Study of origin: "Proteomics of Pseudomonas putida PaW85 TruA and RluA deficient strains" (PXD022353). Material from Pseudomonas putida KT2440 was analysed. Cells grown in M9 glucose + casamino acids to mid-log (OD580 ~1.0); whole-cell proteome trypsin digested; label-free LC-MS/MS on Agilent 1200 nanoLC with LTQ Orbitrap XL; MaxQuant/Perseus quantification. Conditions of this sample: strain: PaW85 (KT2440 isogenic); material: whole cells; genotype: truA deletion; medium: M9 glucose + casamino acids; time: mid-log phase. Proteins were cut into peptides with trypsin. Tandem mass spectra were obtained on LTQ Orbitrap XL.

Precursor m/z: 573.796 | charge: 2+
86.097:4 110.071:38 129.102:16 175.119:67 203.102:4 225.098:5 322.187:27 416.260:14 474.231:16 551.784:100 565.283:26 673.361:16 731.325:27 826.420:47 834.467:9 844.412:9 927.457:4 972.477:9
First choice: TTRDQEIQR
Confidence in the match: firm
Molecular formula: C45H79N17O18 | Calculated monoisotopic mass: 1145.5789 Da | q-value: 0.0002 | Protein: Long-chain acyl-CoA thioester hydrolase family protein (PP_1466, Q88MV2)
Interpreted peaks:
| m/z | ion |
|---|---|
| 175.119 | y1 |
| 416.260 | y3 |
| 673.361 | y5 |
| 203.102 | b2 |
| 474.231 | b4 |
| 731.325 | b6 |
| 844.412 | b7 |
| 972.477 | b8 |
| 927.457 | y7-NH3 |
| 565.283 | parent-NH3++ |
| 86.097 | L/I immonium |